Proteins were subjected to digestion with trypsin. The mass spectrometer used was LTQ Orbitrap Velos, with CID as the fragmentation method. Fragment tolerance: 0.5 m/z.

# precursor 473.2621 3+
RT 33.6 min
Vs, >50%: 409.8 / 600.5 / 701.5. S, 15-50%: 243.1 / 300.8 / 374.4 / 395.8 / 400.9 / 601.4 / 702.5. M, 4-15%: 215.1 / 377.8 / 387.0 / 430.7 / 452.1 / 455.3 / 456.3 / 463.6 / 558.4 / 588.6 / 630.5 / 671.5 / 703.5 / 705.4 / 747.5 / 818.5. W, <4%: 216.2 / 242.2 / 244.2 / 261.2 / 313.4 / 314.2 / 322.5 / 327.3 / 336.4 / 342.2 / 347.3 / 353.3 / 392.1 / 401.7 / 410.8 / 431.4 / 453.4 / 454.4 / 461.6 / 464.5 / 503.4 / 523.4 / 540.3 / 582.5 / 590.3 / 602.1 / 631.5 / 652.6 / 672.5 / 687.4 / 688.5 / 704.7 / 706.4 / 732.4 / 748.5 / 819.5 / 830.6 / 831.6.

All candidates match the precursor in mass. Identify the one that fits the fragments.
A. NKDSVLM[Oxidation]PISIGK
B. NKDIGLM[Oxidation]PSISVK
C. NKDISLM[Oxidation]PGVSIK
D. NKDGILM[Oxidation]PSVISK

Best fit: C
Number of matched b and y ions: 3 for A, 4 for B, 15 for C and 5 for D.

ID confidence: 99%
Peaks accounted for:
- 215.1: a2
- 243.1: b2
- 300.8: y6++
- 336.4: b6++
- 374.4: y7++
- 400.9: b7-H2O++
- 409.8: b7++
- 430.7: y8++
- 453.4: b4-H2O
- 454.4: b4-NH3
- 540.3: b5-H2O
- 558.4: b5
- 588.6: y11++
- 600.5: y6
- 601.4: y6 isotope
- 671.5: b6
- 672.5: b6 isotope
- 747.5: y7
- 748.5: y7 isotope
- 818.5: b7
- 819.5: b7 isotope